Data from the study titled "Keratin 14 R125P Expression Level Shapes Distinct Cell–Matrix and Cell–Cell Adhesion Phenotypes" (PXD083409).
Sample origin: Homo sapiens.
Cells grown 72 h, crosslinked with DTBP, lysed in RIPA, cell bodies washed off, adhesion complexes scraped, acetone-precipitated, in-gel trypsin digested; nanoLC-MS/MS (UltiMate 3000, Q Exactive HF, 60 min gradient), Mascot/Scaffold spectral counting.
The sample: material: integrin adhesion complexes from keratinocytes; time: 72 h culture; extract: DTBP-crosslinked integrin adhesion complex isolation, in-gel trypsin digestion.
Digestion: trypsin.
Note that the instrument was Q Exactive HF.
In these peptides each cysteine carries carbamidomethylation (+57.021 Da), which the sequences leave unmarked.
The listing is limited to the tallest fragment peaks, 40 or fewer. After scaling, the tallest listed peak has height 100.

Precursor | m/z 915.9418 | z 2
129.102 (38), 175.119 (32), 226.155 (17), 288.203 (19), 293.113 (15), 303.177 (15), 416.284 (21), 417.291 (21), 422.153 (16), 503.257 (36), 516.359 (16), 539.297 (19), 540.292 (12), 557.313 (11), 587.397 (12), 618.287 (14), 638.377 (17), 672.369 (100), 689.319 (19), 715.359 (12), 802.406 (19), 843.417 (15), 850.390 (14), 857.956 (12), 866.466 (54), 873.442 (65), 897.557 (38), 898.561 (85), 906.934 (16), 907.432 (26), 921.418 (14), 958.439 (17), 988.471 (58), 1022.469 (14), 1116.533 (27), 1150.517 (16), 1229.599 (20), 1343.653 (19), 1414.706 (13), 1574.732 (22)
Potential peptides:
#1 KQCANLQN(+0.98)AIADAEQR	0.99
Mods: deamidation on N8
Elemental formula: C73H123N25O28S
Calculated monoisotopic mass: 1829.8690 Da
Explained intensity: 43%
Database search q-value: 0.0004
Protein: Keratin, type II cytoskeletal 5 (KRT5, P13647)
Protein positions: 405-420
Observed mass: 1829.869 Da
Order not shown by the fragments: K1-Q2, A13-E14
Fragment annotation:
129.102 38 ?
175.119 32 y1
226.155 17 ?
288.203 19 ?
293.113 15 ?
303.177 15 y2
416.284 21 ?
417.291 21 ?
422.153 16 ?
503.257 36 y4
516.359 16 ?
539.297 19 ?
540.292 12 ?
557.313 11 ?
587.397 12 ?
618.287 14 y5
638.377 17 ?
672.369 100 ?
689.319 19 y6
715.359 12 b6
802.406 19 y7
843.417 15 b7
850.390 14 ?
857.956 12 ?
866.466 54 ?
873.442 65 y8
897.557 38 ?
898.561 85 ?
906.934 16 prec-H2O++
907.432 26 prec-NH3++
921.418 14 ?
958.439 17 b8
988.471 58 y9
1022.469 14 ?
1116.533 27 y10
1150.517 16 ?
1229.599 20 y11
1343.653 19 y12
1414.706 13 y13
1574.732 22 y14